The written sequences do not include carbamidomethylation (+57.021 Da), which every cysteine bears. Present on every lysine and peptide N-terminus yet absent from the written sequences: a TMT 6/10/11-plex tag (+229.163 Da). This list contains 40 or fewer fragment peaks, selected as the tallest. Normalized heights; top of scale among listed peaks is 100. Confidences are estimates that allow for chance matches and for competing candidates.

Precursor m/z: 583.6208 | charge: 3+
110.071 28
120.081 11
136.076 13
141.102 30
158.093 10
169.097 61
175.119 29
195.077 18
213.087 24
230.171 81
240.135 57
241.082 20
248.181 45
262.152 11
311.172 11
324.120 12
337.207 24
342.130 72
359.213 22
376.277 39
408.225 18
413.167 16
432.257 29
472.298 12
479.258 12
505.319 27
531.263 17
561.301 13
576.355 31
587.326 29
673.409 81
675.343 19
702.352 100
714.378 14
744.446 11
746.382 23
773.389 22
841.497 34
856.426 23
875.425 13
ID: ELDDATEANEGLSR
Reliability: 0.99
PTMs: only the fixed ones
Chemical formula: C68[13C]4H118N19[15N]O30
Monoisotopic mass: 1747.8427 Da
Precursor error: -1.2 ppm
Matched intensity: 38%
Bond coverage: 12 of 13
From protein: Myosin-10 (MYH10, P35580)
Taxon: Homo sapiens
Order not fixed by the main ion series: G11-L12
Ions assigned: 175.119 is y1 +R | 262.152 is y2 +S | 432.257 is y4 +GL | 561.301 is y5 +E | 675.343 is y6 +N | 746.382 is y7 +A | 875.425 is y8 +E | 359.213 is b1 +E | 472.298 is b2 +L | 587.326 is b3 +D | 702.352 is b4 +D | 773.389 is b5 +A | 158.093 is y1-NH3 | 856.426 is b6-H2O | 230.171 is whole tag

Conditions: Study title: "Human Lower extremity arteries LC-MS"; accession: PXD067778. This sample is of Homo sapiens origin. Sample details: material: lower extremity artery. Cleaved with trypsin. Spectra were recorded on TripleTOF 5600 using HCD fragmentation.